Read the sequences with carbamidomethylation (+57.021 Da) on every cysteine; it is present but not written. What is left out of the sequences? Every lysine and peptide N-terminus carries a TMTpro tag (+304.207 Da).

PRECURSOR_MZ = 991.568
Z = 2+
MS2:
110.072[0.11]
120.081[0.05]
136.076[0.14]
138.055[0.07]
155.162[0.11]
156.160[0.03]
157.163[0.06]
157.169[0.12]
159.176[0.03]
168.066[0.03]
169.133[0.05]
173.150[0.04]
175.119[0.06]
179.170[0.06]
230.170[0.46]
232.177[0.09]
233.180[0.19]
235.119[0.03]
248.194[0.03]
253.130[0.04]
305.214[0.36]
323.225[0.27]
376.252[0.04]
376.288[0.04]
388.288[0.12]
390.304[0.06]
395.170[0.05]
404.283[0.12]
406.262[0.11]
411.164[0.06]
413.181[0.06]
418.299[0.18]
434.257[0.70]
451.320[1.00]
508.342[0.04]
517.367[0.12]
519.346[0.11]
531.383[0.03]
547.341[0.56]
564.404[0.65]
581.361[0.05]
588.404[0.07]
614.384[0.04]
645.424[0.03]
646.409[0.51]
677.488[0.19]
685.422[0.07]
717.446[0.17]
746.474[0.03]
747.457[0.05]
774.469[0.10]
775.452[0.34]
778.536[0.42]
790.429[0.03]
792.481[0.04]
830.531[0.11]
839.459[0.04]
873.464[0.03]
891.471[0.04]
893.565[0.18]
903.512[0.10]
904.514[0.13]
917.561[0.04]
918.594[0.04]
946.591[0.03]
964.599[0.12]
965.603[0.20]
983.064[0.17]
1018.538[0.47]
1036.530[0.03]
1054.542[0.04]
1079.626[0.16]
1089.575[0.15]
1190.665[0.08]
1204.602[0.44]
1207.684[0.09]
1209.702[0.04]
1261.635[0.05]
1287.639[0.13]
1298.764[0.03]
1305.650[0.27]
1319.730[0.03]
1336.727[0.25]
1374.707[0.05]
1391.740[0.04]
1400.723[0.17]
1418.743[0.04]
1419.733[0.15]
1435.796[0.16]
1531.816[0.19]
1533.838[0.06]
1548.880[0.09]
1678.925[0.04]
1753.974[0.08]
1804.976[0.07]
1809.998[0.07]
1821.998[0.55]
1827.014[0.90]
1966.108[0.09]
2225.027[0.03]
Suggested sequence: EIVEQDADTILK (99%)
Modifications: only the fixed ones | Formula: C75[13C]14H150N16[15N]4O29 | Calculated mass: 1981.1229 Da | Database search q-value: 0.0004 | Organism: Python bivittatus
Ion assignments: 305.214 [cleaved tag] | 406.262 [a1] | 434.257 [b1] | 451.320 [y1] | 519.346 [a2] | 547.341 [b2] | 564.404 [y2] | 646.409 [b3] | 677.488 [y3] | 747.457 [a4] | 775.452 [b4] | 778.536 [y4] | 893.565 [y5] | 903.512 [b5] | 946.591 [y6-H2O] | 964.599 [y6] | 983.064 [prec-NH3(2+)] | 1018.538 [b6] | 1079.626 [y7] | 1089.575 [b7] | 1190.665 [y8-NH3] | 1204.602 [b8] | 1207.684 [y8] | 1287.639 [b9-H2O] | 1305.650 [b9] | 1336.727 [y9] | 1400.723 [b10-H2O] | 1418.743 [b10] | 1435.796 [y10] | 1531.816 [b11] | 1548.880 [y11]

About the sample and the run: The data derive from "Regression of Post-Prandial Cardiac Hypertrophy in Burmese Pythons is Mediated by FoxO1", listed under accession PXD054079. The sample was taken from Python bivittatus. The sample: material: heart ventricle tissue; mixed: pooled feeding timepoints (TMT multiplex). Digestion was done with trypsin. The peptides were measured on Q Exactive HF-X. The peak lists were processed by MaxQuant, which moves fragments of known charge to their 1+ m/z.